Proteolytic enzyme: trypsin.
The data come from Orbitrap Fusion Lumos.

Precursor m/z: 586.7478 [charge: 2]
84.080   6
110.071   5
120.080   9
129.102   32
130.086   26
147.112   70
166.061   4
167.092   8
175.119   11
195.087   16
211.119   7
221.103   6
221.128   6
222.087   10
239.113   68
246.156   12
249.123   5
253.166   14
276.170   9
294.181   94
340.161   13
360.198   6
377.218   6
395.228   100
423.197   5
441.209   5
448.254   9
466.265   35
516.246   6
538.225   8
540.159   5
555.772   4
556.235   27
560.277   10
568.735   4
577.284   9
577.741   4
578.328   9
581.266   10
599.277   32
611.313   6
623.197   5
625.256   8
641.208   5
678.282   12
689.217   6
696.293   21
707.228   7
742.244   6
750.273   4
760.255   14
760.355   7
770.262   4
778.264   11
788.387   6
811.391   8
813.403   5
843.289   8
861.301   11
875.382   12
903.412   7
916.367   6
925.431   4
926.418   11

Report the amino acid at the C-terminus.
That is lysine (K).

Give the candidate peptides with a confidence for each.
THTTDC[+47.9847]ATFK
Chance of being right: 90%

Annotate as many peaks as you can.
y3 at 395.228, y2 at 294.181, y1 at 147.112, b2 at 239.113, y4 at 466.265, y1-H2O at 129.102, b5 at 556.235, y1-NH3 at 130.086, b7-H2O at 760.255, b3 at 340.161, b8-H2O at 861.301, b7 at 778.264, immonium F at 120.080, y4-H2O at 448.254, y2-H2O at 276.170, b5-H2O at 538.225, b6 at 707.228, a2 at 211.119, immonium K-NH3 at 84.080, b2-H2O at 221.103, internal TF-CO at 221.128, y8-H2O at 916.367, y3-H2O at 377.218, b6-H2O at 689.217, b4-H2O at 423.197, internal TF at 249.123, immonium H at 110.071, b4 at 441.209, precursor-H2O^2 at 577.741, a7 at 750.273

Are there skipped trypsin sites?
Missed sites: 0.

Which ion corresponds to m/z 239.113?
m/z 239.113, ion b2, the first 2 residues (TH), charge 1+.

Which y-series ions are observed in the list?
y1, y2, y3 and y4.

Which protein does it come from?
L-asparaginase 2 (CTM50_07170, A0A2D3NBT0), residues 188 to 197 (not unique: other genes encoding it, 12).